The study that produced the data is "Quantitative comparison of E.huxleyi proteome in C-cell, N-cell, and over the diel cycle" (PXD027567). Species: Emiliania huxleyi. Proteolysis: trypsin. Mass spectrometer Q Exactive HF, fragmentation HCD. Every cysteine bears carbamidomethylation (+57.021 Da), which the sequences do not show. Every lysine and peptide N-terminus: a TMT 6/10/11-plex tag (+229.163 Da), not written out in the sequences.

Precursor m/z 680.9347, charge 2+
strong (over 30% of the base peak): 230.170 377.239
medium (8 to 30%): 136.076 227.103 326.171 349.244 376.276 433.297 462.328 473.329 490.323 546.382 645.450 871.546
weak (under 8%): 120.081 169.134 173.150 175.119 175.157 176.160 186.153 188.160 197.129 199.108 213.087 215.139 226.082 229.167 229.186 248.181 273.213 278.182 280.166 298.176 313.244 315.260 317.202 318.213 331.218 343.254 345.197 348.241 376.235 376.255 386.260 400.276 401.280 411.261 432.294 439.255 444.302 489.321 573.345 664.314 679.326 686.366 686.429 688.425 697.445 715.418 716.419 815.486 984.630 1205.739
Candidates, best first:
1. FIPEVIGK: 0.99
Modifications: only the fixed ones | Molecular formula: C60[13C]8H111N11[15N]2O15 | Cleavages seen: 6 of 7 | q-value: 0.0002 | Neutral mass: 1359.855 Da | Order not fixed by the main ion series: P3-E4
Marked peaks:
- F immonium, 120.081
- internal PE-CO, 199.108
- internal PE, 227.103
- cleaved tag, 230.170
- internal PEV, 326.171
- a1, 349.244
- y1, 376.276
- b1, 377.239
- y2, 433.297
- internal IPEV, 439.255
- a2, 462.328
- b2, 490.323
- y3, 546.382
- y4, 645.450
- a4, 688.425
- b4, 716.419
- b5, 815.486
- y6, 871.546
- y7, 984.630